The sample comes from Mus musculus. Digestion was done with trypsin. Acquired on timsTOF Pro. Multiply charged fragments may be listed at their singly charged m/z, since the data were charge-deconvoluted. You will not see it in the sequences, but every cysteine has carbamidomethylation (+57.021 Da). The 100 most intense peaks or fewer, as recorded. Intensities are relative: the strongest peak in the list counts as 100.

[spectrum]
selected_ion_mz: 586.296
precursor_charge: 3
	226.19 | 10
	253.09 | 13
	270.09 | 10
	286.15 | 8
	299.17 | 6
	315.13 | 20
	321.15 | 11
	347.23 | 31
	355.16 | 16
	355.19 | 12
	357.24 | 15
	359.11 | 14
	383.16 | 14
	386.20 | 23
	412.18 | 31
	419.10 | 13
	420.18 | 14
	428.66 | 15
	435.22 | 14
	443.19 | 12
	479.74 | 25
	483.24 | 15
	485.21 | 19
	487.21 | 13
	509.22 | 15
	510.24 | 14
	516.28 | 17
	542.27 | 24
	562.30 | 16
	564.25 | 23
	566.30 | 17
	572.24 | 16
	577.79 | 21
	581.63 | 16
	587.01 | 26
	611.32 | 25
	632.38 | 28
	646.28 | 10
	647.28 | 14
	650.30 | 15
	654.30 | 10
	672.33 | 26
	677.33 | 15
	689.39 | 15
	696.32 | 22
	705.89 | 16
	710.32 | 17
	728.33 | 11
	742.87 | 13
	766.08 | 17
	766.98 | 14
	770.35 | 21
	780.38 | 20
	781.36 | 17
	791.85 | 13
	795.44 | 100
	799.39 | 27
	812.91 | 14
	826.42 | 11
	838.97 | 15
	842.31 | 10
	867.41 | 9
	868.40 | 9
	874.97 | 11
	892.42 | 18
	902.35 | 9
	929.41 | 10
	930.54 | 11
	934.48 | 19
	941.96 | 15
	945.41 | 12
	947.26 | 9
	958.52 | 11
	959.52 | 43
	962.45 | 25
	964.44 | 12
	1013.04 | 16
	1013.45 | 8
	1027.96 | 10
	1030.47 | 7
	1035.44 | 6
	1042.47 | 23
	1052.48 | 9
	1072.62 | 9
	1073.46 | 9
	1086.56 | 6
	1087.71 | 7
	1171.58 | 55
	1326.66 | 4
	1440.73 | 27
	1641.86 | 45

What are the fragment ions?
| m/z | ion |
|---|---|
| 795.44 | y6 |
| 347.23 | y3 |
| 632.38 | y5 |
| 1440.73 | y12 |
| 799.39 | b8 |
| 672.33 | y11++ |
| 962.45 | b9 |
| 542.27 | b5 |
| 710.32 | b7-H2O |
| 516.28 | y4-NH3 |
| 781.36 | b8-H2O |
| 945.41 | b9-NH3 |
| 958.52 | y7 |
| 728.33 | b7 |
| 646.28 | PQEGAY internal |
| 654.30 | b6-NH3 |
| 1086.56 | y9 |
| 1326.66 | y11-NH3 |

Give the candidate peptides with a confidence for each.
GMKPQEGAYYVWTVK (confidence 0.99)

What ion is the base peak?
Peak m/z 795.44 -> y6: the last 6 residues (YVWTVK), charge 1+.